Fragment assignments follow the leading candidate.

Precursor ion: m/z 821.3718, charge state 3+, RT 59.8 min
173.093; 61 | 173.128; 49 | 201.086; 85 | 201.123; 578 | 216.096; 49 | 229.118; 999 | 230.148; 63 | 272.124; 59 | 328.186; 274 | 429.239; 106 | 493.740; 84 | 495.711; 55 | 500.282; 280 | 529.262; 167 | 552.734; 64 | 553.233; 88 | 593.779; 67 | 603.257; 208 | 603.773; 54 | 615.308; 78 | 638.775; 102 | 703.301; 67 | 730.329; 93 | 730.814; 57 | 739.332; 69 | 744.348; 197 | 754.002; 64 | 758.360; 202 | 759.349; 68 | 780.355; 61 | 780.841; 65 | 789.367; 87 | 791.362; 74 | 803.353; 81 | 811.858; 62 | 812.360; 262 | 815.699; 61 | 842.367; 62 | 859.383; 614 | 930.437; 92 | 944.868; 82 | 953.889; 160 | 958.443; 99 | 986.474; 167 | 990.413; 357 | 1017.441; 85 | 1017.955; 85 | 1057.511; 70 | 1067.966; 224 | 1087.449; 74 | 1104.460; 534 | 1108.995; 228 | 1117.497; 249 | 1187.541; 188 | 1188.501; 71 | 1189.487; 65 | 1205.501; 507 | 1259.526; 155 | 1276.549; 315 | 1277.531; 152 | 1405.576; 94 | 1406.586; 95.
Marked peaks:
173.093	int(AT)
201.086	int(AE)
201.123	a2
216.096	int(TN)
229.118	b2
230.148	int(TK)
272.124	int(AEA)
328.186	b3
429.239	b4
493.740	b9++
495.711	y9++
500.282	y5
529.262	b10++
552.734	y10++
553.233	y10++ 13C
593.779	b11++
603.257	y11++
615.308	y6
638.775	y12++
703.301	y13++
744.348	y7
815.699	p-NH3+++
859.383	y8
944.868	y18-NH3++
986.474	b9
990.413	y9
1017.441	b19++
1057.511	b10
1067.966	y20++
1087.449	y10-NH3
1104.460	y10
1108.995	y21-NH3++
1117.497	y21++
1188.501	y11-NH3
1205.501	y11
1259.526	y12-NH3
1276.549	y12
1405.576	y13
1406.586	y13 13C
Peptide matches:
1. VEVTKDEGQAEATNMDEDAD(-18.01)GKK	good, 85%
Theoretical neutral mass: 2461.0915 Da
Matched intensity: 77%
Backbone bonds with an ion: 14 of 22

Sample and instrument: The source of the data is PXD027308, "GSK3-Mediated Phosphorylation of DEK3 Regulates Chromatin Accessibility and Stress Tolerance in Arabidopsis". Sample origin: Arabidopsis thaliana. Protease used: trypsin. Note that the data were acquired on Q Exactive with HCD fragmentation.